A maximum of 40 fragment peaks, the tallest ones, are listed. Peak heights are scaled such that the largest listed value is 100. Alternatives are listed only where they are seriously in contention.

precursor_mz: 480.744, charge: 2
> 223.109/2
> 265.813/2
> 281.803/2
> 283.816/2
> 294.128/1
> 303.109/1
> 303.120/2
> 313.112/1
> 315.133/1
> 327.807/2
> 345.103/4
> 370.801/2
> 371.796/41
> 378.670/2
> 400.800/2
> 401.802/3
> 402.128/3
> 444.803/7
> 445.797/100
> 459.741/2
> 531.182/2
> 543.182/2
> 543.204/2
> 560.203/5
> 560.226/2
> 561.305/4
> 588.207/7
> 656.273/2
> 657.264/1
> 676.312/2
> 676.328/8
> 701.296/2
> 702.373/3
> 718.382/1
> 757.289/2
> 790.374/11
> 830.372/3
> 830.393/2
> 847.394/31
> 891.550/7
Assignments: 561.305 -> y4; 676.328 -> y5; 790.374 -> y6; 847.394 -> y7; 701.296 -> b6; 830.372 -> y7-NH3; 345.103 -> int(NDD); 402.128 -> int(GNDD); 531.182 -> int(NDDW)
Best hit: LGNDDWLK
Conf.: 99%
Competing matches: none
Elemental formula: C43H65N11O14 | Explained intensity: 24% | Cleavages seen: 5 of 7 | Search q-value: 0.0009 | From protein: Probable cytosol aminopeptidase (pepA, Q57E51) | Protein positions: 85-92 | Organism: Brucella abortus | Precursor neutral mass: 959.473 Da | Order taken from the database: D5-W6, L7-K8

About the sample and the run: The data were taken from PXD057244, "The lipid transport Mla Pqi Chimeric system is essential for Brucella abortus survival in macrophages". This one is from Brucella abortus. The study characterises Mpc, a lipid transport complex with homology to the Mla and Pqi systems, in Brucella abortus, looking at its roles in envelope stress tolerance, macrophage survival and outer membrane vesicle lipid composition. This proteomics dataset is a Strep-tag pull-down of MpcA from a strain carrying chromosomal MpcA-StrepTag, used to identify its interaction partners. Recorded for this sample: material: cell lysate; extract: Strep-tag affinity pull-down of MpcA (MagStrep XT beads). Digestion enzyme: trypsin. These spectra were measured on timsTOF Pro.